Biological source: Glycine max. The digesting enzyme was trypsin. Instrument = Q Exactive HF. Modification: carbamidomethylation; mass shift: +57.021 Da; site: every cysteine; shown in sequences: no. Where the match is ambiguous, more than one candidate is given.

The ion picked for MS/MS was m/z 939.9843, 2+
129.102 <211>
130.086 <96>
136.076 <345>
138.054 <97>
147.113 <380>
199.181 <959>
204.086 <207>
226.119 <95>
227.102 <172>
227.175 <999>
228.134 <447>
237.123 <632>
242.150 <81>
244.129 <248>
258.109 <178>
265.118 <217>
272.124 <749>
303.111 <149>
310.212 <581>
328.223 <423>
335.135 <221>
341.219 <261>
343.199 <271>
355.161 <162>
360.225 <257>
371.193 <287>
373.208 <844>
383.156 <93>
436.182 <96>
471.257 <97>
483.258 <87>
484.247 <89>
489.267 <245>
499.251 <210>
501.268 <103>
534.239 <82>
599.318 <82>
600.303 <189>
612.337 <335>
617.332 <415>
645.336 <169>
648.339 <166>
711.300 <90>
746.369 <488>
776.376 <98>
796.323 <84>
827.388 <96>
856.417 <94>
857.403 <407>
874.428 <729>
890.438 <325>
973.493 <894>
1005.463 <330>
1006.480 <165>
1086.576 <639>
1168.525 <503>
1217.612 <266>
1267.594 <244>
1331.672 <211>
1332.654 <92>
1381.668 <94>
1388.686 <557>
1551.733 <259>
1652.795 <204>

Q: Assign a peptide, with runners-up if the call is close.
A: LLTYGNMLVQEQENVK, probability 0.99

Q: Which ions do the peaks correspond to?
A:
y1-18	129.102
y1-17	130.086
Imm-Y	136.076
y1	147.113
a2	199.181
b2	227.175
internal-VQ	228.134
internal-TY-28	237.123
internal-QE	258.109
internal-TY	265.118
internal-GNM	303.111
b3-18	310.212
b3	328.223
internal-YGN	335.135
internal-LVQ	341.219
y3-17	343.199
y3	360.225
internal-TYGN	436.182
y4-18	471.257
y4	489.267
y5-18	599.318
y5-17	600.303
y5	617.332
y6	746.369
y13^2	776.376
y7-18	856.417
y7-17	857.403
y7	874.428
y8	973.493
y9	1086.576
y10	1217.612
y11	1331.672
y12	1388.686
y13	1551.733
y14	1652.795

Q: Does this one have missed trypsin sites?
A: None.

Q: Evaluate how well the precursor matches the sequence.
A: The expected m/z is 939.9851, making the error -0.9 ppm.